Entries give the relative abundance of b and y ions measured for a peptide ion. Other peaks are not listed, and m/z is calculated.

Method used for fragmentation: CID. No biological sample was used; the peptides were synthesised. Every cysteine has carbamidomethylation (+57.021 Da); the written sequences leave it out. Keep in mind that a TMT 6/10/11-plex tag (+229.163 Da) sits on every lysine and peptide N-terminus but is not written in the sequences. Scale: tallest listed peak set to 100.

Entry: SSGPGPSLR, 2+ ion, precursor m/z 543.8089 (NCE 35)
175.119 : 35% y1;
288.203 : 10% y2;
313.685 : 4% y6++;
317.202 : 28% b1;
342.195 : 2% y7++;
375.235 : 2% y3;
385.711 : 4% y8++;
404.234 : 33% b2;
461.256 : 57% b3;
472.288 : 17% y4;
529.309 : 65% y5;
558.308 : 4% b4;
615.330 : 100% b5;
626.362 : 45% y6;
683.383 : 44% y7;
712.383 : 4% b6;
770.416 : 60% y8;
799.415 : 71% b7;
912.499 : 71% b8

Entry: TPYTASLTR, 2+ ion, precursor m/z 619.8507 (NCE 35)
175.119 : 2% y1;
276.167 : 1% y2;
331.218 : 40% b1;
389.251 : 1% y3;
476.283 : 3% y4;
547.320 : 4% y5;
591.334 : 6% b3;
648.367 : 6% y6;
692.382 : 6% b4;
763.419 : 8% b5;
811.431 : 4% y7;
850.451 : 11% b6;
908.484 : 100% y8;
963.535 : 8% b7;
1064.583 : 10% b8

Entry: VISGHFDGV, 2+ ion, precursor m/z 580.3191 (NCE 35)
329.239 : 2% b1;
362.221 : 44% b5++;
435.755 : 33% b6++;
437.203 : 7% y4;
442.323 : 4% b2;
493.269 : 100% b7++;
521.780 : 42% b8++;
529.355 : 3% b3;
574.262 : 3% y5;
586.376 : 9% b4;
631.283 : 1% y6;
718.315 : 2% y7;
723.435 : 25% b5;
831.400 : 2% y8;
870.503 : 2% b6

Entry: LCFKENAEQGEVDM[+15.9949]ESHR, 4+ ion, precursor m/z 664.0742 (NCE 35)
312.178 : 3% y2;
338.148 : 7% y5++;
343.254 : 3% b1;
395.661 : 9% y6++;
399.210 : 11% y3;
445.195 : 16% y7++;
468.533 : 3% y12+++;
503.285 : 6% b2;
504.309 : 29% b4++;
506.548 : 3% y13+++;
509.717 : 3% y8++;
528.253 : 11% y4;
538.227 : 7% y9++;
568.831 : 23% b5++;
602.257 : 4% y10++;
625.852 : 46% b6++;
650.353 : 6% b3;
675.288 : 7% y5;
702.296 : 1% y12++;
717.671 : 4% y16+++;
725.892 : 100% b8++;
771.014 : 1% y17+++;
790.315 : 73% y6;
818.432 : 36% b10++;
827.059 : 10% b17+++;
882.953 : 80% b11++;
889.383 : 19% y7;
932.487 : 10% b12++;
990.001 : 9% b13++;
1018.426 : 3% y8;
1063.519 : 3% b14++;
1075.447 : 9% y9;
1076.002 : 4% y16++;
1128.040 : 3% b15++;
1171.556 : 1% b16++

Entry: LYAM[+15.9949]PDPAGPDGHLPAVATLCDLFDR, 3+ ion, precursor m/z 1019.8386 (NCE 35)
343.254 : 2% b1;
437.214 : 1% y3;
506.318 : 3% b2;
520.247 : 1% y8++;
550.298 : 6% y4;
577.355 : 6% b3;
605.300 : 1% y10++;
665.325 : 2% y5;
689.345 : 1% y12++;
724.390 : 7% b4;
745.887 : 6% y13++;
784.374 : 48% b13++;
814.417 : 3% y14++;
825.356 : 5% y6;
840.916 : 52% b14++;
842.927 : 9% y15++;
900.441 : 1% y16++;
924.961 : 3% b16++;
936.470 : 66% b6;
938.440 : 9% y7;
948.967 : 4% y17++;
974.495 : 11% b17++;
977.478 : 11% y18++;
1010.014 : 1% b18++;
1039.488 : 6% y8;
1061.523 : 100% y20++;
1104.560 : 7% b8;
1110.525 : 9% y9;
1117.080 : 1% b20++;
1161.581 : 3% b9;
1167.563 : 4% y22++;
1209.593 : 4% y10;
1241.080 : 1% y23++;
1254.609 : 6% b22++;
1258.634 : 1% b10;
1276.599 : 3% y24++;
1280.630 : 2% y11;
1311.151 : 2% b23++;
1358.131 : 2% y25++;
1373.661 : 6% b11;
1377.683 : 78% y12;
1384.685 : 1% b24++;
1430.682 : 3% b12;
1442.198 : 10% b25++;
1490.767 : 10% y13;
1680.825 : 1% b14;
1684.848 : 3% y15

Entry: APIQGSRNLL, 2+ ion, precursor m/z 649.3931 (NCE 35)
301.207 : 43% b1;
398.260 : 3% b2;
470.282 : 25% b7++;
499.293 : 4% y9++;
511.344 : 14% b3;
515.330 : 2% y4;
527.304 : 26% b8++;
583.846 : 17% b9++;
602.362 : 2% y5;
639.403 : 15% b4;
659.383 : 8% y6;
696.424 : 5% b5;
783.456 : 6% b6;
787.442 : 8% y7;
900.526 : 2% y8;
997.579 : 100% y9

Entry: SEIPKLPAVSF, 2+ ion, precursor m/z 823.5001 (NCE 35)
317.202 : 4% b1;
446.245 : 37% b2;
507.323 : 19% b5++;
520.277 : 7% y5;
559.329 : 29% b3;
563.865 : 49% b6++;
612.392 : 5% b7++;
633.361 : 3% y6;
647.910 : 54% b8++;
656.382 : 1% b4;
697.445 : 100% b9++;
740.961 : 49% b10++;
990.619 : 2% y7;
1013.640 : 7% b5;
1087.671 : 50% y8;
1126.724 : 21% b6;
1200.755 : 10% y9;
1329.798 : 2% y10

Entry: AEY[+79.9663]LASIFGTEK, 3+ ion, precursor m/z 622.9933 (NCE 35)
253.163 : 2% y2++;
301.207 : 2% b1;
303.687 : 2% y3++;
332.197 : 1% y4++;
376.276 : 100% y1;
405.732 : 33% y5++;
430.250 : 3% b2;
462.274 : 8% y6++;
505.318 : 42% y2;
541.308 : 5% y8++;
597.850 : 26% y9++;
606.366 : 46% y3;
663.387 : 60% y4;
673.280 : 30% b3;
719.365 : 1% y10++;
786.364 : 7% b4;
810.456 : 28% y5;
857.401 : 21% b5;
923.540 : 1% y6;
944.433 : 22% b6;
1057.517 : 27% b7;
1204.585 : 12% b8